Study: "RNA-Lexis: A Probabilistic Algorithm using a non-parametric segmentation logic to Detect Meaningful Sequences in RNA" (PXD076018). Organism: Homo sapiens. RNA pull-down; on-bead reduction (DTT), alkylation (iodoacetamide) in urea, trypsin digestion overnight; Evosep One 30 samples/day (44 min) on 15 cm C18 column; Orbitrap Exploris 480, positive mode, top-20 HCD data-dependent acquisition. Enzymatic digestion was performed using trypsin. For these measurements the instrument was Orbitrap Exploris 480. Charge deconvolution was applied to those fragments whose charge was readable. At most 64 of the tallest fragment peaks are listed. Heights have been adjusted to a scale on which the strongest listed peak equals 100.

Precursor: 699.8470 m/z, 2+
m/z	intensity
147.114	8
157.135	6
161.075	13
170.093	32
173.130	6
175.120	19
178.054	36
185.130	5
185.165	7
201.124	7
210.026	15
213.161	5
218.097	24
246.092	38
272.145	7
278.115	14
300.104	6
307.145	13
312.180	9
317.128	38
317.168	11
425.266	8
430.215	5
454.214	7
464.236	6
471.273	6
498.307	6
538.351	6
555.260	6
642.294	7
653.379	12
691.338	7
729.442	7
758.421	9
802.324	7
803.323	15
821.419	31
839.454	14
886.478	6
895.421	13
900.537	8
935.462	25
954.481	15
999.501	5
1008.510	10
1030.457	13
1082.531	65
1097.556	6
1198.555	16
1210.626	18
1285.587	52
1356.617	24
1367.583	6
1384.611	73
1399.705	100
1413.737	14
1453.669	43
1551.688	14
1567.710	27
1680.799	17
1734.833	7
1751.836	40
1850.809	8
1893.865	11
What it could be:
- M[Carbamidomethyl]KFNPFVTSDR 0.70
- [Carbamidomethyl]-MKFNPFVTSDR 0.10
- MK[Carbamidomethyl]FNPFVTSDR 0.10
Measured neutral mass: 1397.679 Da
Explained peaks for the leading candidate:
y9+: 1082.531
y7+: 821.419
y8+: 935.462
y1+: 175.120
y10+: 1210.626
a1+: 161.075
b2+: 317.168
p-NH3++: 691.338
b3+: 464.236